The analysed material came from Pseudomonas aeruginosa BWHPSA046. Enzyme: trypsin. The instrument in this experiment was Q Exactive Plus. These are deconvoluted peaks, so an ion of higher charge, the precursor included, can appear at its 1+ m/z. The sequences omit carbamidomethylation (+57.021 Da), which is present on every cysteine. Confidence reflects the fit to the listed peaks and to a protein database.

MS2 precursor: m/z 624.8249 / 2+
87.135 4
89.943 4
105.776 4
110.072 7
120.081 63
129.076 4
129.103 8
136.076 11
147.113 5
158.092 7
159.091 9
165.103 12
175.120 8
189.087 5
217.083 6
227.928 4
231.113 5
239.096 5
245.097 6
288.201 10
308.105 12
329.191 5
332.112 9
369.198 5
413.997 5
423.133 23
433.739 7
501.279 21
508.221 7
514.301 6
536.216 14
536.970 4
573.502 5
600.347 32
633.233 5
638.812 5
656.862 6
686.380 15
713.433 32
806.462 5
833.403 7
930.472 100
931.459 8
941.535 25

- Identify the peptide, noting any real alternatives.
  FCDILVATPGR
Match probability: 99%

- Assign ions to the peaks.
  imm F (120.081), y6 (600.347), y7 (713.433), y9 (941.535), b3 (423.133), y5 (501.279), b4 (536.216), b2 (308.105), y1 (175.120), a4 (508.221), y1-17 (158.092), y3 (329.191)

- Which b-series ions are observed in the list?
  b2, b3 and b4.